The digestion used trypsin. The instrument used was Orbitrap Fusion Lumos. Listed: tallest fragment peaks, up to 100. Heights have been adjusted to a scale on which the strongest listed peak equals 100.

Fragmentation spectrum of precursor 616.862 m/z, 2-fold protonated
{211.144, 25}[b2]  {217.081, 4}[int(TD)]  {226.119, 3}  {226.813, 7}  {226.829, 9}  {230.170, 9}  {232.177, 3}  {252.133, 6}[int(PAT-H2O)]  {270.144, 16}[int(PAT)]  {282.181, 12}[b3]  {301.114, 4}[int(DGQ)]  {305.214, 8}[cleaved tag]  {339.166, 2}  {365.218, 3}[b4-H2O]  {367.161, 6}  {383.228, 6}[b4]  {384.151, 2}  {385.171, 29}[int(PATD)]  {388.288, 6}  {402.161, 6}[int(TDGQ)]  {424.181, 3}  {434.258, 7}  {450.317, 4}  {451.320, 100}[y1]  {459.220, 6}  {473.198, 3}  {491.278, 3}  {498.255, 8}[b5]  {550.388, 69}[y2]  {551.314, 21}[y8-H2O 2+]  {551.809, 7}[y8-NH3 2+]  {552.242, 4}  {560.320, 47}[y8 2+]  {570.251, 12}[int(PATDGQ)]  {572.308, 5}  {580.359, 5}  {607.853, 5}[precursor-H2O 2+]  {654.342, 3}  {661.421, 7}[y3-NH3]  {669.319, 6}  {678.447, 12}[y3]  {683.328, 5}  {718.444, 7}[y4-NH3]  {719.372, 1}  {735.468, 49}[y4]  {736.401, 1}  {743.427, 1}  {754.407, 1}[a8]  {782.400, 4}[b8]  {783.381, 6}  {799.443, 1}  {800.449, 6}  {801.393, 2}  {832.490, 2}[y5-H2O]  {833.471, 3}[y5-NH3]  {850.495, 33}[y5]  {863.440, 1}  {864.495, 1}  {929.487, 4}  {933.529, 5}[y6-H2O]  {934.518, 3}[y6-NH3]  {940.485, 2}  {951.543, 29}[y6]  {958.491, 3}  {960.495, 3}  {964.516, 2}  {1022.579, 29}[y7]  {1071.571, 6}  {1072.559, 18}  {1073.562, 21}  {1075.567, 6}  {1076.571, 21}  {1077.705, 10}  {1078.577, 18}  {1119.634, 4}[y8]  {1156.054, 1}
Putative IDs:
1. LPATDGQVK(tmtpro) | 0.99
Chemical formula: C48[13C]7H94N12[15N]2O17; Calculated mass: 1231.7097 Da; Explained intensity: 71%; Backbone bonds with an ion: 8 of 8; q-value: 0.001; Order taken from the database: none